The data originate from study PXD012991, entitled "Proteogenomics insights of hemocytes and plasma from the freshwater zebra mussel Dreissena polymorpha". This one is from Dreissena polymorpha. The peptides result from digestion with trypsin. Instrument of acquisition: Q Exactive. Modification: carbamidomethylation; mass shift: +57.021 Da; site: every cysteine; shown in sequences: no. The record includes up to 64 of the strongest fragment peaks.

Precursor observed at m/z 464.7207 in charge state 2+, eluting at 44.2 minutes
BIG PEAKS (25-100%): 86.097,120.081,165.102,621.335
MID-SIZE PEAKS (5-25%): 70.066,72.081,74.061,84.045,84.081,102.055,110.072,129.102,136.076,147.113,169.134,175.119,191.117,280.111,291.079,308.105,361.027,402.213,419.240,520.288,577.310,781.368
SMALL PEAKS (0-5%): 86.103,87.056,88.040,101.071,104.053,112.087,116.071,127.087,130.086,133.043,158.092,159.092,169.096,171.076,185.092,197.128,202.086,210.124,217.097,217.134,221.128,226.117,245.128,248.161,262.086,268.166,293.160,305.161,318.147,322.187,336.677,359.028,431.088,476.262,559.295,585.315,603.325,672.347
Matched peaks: 175.119: y1 +R, 322.187: y2 +F, 419.240: y3 +P, 520.288: y4 +T, 621.335: y5 +T, 781.368: y6 +C, 308.105: b2 +FC, 158.092: y1-17, 305.161: y2-17, 402.213: y3-17, 603.325: y5-18, 280.111: a2, 217.134: internal-PF-28, 245.128: internal-PF, 262.086: internal-CT, 70.066: immonium P, 74.061: immonium T, 112.087: immonium R-17, 120.081: immonium F, 133.043: immonium C(cam)
Leading candidate: FCTTPFR
Confidence: confident
Modified residues: only the fixed ones | Molecular formula: C42H61N11O11S | Calculated mass: 927.4273 Da | Explained intensity: 52% | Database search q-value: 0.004